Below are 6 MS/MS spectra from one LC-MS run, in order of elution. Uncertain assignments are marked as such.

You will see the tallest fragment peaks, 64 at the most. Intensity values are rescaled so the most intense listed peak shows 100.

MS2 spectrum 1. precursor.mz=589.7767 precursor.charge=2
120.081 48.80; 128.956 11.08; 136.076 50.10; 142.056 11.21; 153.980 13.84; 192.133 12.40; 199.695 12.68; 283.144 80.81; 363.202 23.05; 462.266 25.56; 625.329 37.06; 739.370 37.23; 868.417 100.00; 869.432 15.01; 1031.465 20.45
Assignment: FYENYVSTR (confidence 99%)
Formula: C54H75N13O17
Theoretical neutral mass: 1177.5404 Da
From protein: Trimethylamine methyltransferase (CPZ25_013745, A0A4P9C9T2)
Fragment annotation:
363.20 → y3
462.27 → y4
625.33 → y5
739.37 → y6
868.42 → y7
1031.47 → y8
283.14 → a2
120.08 → imm(F)
136.08 → imm(Y)

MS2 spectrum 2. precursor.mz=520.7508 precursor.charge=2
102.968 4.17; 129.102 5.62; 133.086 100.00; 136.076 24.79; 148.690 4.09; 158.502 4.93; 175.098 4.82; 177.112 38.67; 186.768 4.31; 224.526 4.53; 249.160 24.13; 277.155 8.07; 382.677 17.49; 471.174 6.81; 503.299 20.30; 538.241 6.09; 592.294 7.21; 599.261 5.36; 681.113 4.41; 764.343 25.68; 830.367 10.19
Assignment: YLPEDEKF (confidence 85%); alternatively something unlisted (confidence 15%)
Formula: C49H69N9O16
Theoretical neutral mass: 1039.4862 Da
From protein: Trimethylamine methyltransferase (CPZ25_013865, A0A4P9C9U6)
Fragment annotation:
538.24 → y4
764.34 → y6
382.68 → y6²⁺
277.16 → b2
249.16 → a2
471.17 → PEDE internal
136.08 → imm(Y)

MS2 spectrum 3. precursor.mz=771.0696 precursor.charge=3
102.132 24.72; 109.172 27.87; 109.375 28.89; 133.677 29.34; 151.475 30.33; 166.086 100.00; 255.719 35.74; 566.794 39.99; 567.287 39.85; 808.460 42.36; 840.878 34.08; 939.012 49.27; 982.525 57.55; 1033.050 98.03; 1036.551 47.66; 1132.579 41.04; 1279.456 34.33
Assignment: VM(+15.99)TSSSSPGIALKQEGIGYITR (confidence 60%); alternatively something unlisted (confidence 40%)
Fragment annotation:
1036.55 → y9
808.46 → y15²⁺
939.01 → y18²⁺
982.53 → y19²⁺
1033.05 → y20²⁺

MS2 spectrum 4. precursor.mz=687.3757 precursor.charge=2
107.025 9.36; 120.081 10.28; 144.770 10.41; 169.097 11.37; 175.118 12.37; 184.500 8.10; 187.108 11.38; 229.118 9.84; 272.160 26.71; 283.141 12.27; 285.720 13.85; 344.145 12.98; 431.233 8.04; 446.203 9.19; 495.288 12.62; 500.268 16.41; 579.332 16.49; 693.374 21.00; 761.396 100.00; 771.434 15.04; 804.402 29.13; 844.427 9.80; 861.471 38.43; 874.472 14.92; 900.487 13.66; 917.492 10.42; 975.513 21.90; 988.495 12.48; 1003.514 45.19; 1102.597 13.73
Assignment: TGLVEIPMGSTLR (confidence 90%)
Formula: C59H104N16O19S
Theoretical neutral mass: 1372.7384 Da
From protein: NADH-quinone oxidoreductase subunit NuoF (CPZ25_002045, A0A4P9C6C5)
Fragment annotation:
175.12 → y1
761.40 → y7
874.47 → y8
1003.51 → y9
1102.60 → y10
272.16 → b3
500.27 → b5
229.12 → VE internal

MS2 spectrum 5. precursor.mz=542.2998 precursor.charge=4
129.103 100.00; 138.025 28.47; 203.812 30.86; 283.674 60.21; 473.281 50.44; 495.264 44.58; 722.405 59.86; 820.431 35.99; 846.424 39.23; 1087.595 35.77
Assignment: KHGATVEGSIVKIDEDLLNK (confidence 60%); alternatively something unlisted (confidence 40%)
Fragment annotation:
846.42 → y7
1087.60 → y9
722.41 → y13²⁺
495.26 → b5
129.10 → y1-H2O

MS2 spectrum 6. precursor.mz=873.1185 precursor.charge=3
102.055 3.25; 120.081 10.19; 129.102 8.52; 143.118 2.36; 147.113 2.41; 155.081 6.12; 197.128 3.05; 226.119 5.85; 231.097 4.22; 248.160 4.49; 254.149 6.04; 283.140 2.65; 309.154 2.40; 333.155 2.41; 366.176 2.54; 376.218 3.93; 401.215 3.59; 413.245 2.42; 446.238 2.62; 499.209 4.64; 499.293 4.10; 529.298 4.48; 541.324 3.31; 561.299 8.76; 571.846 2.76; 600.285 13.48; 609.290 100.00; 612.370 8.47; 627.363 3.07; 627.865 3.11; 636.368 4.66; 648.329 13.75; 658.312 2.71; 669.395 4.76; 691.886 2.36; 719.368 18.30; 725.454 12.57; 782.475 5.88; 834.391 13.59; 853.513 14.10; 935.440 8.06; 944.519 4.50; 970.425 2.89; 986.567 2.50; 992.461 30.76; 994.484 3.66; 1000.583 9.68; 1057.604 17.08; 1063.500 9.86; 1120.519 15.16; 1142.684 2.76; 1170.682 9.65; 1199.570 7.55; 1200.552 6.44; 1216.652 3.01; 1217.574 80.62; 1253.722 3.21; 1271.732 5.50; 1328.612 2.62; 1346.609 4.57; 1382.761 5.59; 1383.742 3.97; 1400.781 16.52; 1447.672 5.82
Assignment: LAKGELLGAFGLTEPGAGTDASGQQTK (confidence 99%)
Formula: C113H185N31O40
Theoretical neutral mass: 2616.3395 Da
From protein: Acyl-CoA dehydrogenase (CPZ25_015210, A0A4P9CAK9)
Fragment annotation:
147.11 → y1
248.16 → y2
376.22 → y3
561.30 → y5
648.33 → y6
719.37 → y7
834.39 → y8
935.44 → y9
992.46 → y10
1063.50 → y11
1120.52 → y12
1217.57 → y13
609.29 → y13²⁺
1346.61 → y14
1447.67 → y15
612.37 → b6
725.45 → b7
782.48 → b8
853.51 → b9
1000.58 → b10
1057.60 → b11
1170.68 → b12
1271.73 → b13
636.37 → b13²⁺
1400.78 → b14
129.10 → y1-H2O
1199.57 → y13-H2O
1200.55 → y13-NH3
600.29 → y13-H2O²⁺
1328.61 → y14-H2O
994.48 → y21-H2O²⁺
1253.72 → b13-H2O
627.36 → b13-H2O²⁺
1382.76 → b14-H2O
1383.74 → b14-NH3
691.89 → b14-H2O²⁺
1142.68 → a12
155.08 → PG internal
226.12 → PGA internal
231.10 → TE internal
283.14 → PGAG internal
333.16 → GAFG internal
102.06 → imm(E)
120.08 → imm(F)
627.87 → b13-H2O²⁺+i

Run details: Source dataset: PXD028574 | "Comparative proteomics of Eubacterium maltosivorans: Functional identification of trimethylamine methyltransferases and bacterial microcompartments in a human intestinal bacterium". The sample is from Eubacterium maltosivorans. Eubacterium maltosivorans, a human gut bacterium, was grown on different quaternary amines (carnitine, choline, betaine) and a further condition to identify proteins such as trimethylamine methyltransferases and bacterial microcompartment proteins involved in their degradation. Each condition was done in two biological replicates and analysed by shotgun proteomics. Conditions of this sample: material: cells; medium: basal medium with 2.5 g/L peptone and 2.5 g/L yeast extract; treatment: betaine; dose: 20 mM; time: late exponential phase. Digestion was done with trypsin. Instrument: Orbitrap Exploris 480, HCD.